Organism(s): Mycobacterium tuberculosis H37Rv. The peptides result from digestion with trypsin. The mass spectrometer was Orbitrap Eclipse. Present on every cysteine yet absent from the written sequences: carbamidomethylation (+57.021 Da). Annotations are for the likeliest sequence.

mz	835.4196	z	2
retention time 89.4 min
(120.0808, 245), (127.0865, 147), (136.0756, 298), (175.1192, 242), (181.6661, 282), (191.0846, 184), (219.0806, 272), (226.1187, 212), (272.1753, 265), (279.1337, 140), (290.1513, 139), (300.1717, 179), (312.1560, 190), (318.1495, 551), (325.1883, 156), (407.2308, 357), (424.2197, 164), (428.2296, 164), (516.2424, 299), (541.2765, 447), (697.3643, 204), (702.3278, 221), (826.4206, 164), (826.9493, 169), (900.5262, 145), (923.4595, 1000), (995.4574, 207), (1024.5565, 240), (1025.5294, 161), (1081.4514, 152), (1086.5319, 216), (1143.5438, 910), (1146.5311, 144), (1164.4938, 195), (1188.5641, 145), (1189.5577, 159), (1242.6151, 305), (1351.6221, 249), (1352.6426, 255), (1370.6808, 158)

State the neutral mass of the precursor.
1668.825 Da, where the mass equals 2 times (m/z − 1.00728).

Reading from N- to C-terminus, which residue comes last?
Arginine, written R.

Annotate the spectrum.
mz,ion
136.0756,immonium Y
175.1192,y1
272.1753,a2
290.1513,y2
300.1717,b2
428.2296,b3
541.2765,y5
697.3643,y7
826.4206,y8
923.4595,y9
1086.5319,y10
1143.5438,y11
1242.6151,y12
1370.6808,y13

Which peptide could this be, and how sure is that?
WLQVGYPEGVPGPDR (99%)
Another precursor seems to contribute: M(+15.99)AVYYADVEGFPYK, charge 2, m/z 834.89; its peaks: b2 219.0806, b3 318.1495, y3 407.2308, y10 1188.5641, y11 1351.6221